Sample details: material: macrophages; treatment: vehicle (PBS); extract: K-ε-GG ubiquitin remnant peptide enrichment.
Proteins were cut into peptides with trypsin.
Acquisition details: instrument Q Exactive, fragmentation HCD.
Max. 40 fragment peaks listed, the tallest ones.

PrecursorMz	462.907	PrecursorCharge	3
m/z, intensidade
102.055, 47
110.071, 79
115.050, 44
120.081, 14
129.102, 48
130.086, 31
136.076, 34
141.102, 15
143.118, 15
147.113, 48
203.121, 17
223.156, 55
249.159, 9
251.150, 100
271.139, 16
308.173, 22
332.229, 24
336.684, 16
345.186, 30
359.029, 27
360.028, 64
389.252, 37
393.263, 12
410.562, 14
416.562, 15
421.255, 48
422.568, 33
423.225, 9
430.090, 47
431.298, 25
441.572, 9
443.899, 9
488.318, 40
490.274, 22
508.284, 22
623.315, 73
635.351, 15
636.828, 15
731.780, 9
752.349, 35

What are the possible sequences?
HLGLSDEM[Oxidation]VK[GG]K
Estimated probability: 99%
Close rivals: none

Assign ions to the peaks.
Imm-E 102.055
Imm-H 110.071
y1-H2O 129.102
y1-NH3 130.086
y1 147.113
a2 223.156
b2 251.150
b3 308.173
y2 389.252
a4 393.263
b4 421.255
parent-CH4SO(3+) 441.572
y3 488.318
b5-H2O 490.274
b5 508.284
b6 623.315
y4 635.351
b7 752.349